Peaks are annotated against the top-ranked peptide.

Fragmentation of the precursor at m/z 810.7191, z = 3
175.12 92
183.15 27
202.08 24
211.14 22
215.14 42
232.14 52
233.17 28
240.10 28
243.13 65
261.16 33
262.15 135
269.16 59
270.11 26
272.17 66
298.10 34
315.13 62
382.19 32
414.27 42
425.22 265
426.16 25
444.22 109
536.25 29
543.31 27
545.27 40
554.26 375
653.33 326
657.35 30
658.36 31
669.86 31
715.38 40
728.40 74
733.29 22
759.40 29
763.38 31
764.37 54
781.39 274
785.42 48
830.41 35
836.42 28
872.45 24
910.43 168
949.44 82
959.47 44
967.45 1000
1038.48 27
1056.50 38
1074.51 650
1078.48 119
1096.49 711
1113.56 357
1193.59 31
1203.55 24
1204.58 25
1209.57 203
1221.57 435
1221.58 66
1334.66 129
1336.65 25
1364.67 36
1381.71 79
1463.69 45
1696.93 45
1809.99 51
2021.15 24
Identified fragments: 175.12 (y1 +R), 262.15 (y2 +S), 425.22 (y3 +Y), 554.26 (y4 +E), 653.33 (y5 +V), 781.39 (y6 +Q), 910.43 (y7 +E), 967.45 (y8 +G), 1096.49 (y9 +E), 1209.57 (y10 +L), 414.27 (b4), 543.31 (b5 +E), 657.35 (b6 +N), 728.40 (b7 +A), 785.42 (b8 +G), 872.45 (b9 +S), 959.47 (b10 +S), 1074.51 (b11 +D), 1221.57 (b12 +F), 1334.66 (b13 +L), 536.25 (y4-H2O), 763.38 (y6-H2O), 764.37 (y6-NH3), 382.19 (y6-H2O++), 949.44 (y8-H2O), 1078.48 (y9-H2O), 1056.50 (b11-H2O), 1203.55 (b12-H2O), 1193.59 (a12), 215.14 (int(TI)), 233.17 (int(FL-CO)), 243.13 (int(IE)), 261.16 (int(FL)), 315.13 (int(ENA))
ID: KATIENAGSSDFLEGEQVEYSR
ID confidence: 99%
Modifications: none; Chemical formula: C103H160N28O40; Theoretical neutral mass: 2429.1347 Da; Error: +0.3 ppm; Intensity explained: 79%; Cleavages seen: 18 of 21; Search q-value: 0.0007; Protein match: DNA-directed RNA polymerase subunit beta' (rpoC, A0A7H8UAG5); Protein's organism: Enterobacter cloacae

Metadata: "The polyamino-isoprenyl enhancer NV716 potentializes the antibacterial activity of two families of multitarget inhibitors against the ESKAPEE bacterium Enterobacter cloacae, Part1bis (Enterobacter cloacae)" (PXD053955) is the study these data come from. Origin (species): Enterobacter cloacae. The sample: strain: ATCC 23355; material: cell lysate; extract: streptavidin enrichment of click-labelled proteins. Cleavage enzyme: trypsin. Mass spectrometer used: Q Exactive Plus. Note that fragments of known charge are reported as if singly charged.